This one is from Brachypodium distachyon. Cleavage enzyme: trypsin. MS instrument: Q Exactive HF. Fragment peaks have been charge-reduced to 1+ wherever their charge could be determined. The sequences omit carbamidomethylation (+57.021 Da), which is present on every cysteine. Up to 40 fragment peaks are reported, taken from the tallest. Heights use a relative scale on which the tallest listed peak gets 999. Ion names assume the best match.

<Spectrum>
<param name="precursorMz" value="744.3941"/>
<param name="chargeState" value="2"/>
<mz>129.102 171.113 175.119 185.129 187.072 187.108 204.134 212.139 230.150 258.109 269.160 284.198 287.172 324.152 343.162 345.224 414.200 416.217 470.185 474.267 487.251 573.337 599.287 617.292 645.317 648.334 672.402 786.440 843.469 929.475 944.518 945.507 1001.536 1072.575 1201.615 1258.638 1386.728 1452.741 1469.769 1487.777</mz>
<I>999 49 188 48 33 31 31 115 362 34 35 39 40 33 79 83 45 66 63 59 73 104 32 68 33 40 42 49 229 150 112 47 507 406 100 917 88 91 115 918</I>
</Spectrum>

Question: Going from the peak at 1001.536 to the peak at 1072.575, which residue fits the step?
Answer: A gap of 71.039 fits alanine (A), residue mass 71.037.

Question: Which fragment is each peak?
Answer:
175.12: y1
345.22: y3
474.27: y4
573.34: y5
672.40: y6
786.44: y7
843.47: y8
944.52: y9
1001.54: y10
1072.58: y11
1201.62: y12
1258.64: y13
1386.73: y14
230.15: b2
287.17: b3
416.22: b4
487.25: b5
645.32: b7
212.14: b2-H2O
269.16: b3-H2O
343.16: b8-NH3(2+)
599.29: b13-NH3(2+)
648.33: b14-H2O(2+)
1487.78: p
171.11: internal AV
187.07: internal GE
258.11: internal GEA

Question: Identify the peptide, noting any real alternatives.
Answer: TKGEAGTGNVVEAVR
Reliability: firm, 99%